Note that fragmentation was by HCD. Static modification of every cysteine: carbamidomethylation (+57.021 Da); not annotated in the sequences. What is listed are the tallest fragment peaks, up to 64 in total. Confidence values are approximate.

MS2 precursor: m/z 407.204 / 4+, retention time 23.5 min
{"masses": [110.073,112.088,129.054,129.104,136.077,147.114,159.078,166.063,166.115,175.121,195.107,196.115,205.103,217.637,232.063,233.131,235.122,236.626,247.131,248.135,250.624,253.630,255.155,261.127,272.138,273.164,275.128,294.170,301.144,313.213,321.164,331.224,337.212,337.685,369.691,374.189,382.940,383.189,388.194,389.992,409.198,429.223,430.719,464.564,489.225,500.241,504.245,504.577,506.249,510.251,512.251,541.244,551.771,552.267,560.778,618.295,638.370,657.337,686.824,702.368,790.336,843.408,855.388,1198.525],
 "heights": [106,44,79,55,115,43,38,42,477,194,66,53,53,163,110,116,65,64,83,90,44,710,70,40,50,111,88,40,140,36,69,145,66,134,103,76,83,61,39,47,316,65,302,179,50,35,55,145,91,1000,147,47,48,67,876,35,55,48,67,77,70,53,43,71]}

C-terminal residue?
R, arginine.

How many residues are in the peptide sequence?
13 residues.

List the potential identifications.
PHRDPYGEEVDRR
Estimated confidence: high
Also possible: none in contention

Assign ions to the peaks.
110.073 -> immonium H, 112.088 -> immonium R-NH3, 136.077 -> immonium Y, 166.115 -> y2++, 175.121 -> y1, 196.115 -> b3++, 233.131 -> int. PY-CO, 235.122 -> b2, 253.630 -> b4++, 261.127 -> int. PY, 272.138 -> int. RD, 273.164 -> y4++, 294.170 -> int. HR, 313.213 -> y2-H2O, 331.224 -> y2, 337.685 -> y5++, 374.189 -> y9+++, 382.940 -> y12++++, 383.189 -> y12++++ iso1, 409.198 -> int. HRD, 429.223 -> y3-NH3, 430.719 -> y7++, 464.564 -> y11+++, 489.225 -> b4-NH3, 506.249 -> b4, 510.251 -> y12+++, 512.251 -> y8++, 541.244 -> b9++, 551.771 -> y9-H2O++, 552.267 -> y9-NH3++, 560.778 -> y9++, 618.295 -> y10++, 657.337 -> y5-NH3, 843.408 -> y7-NH3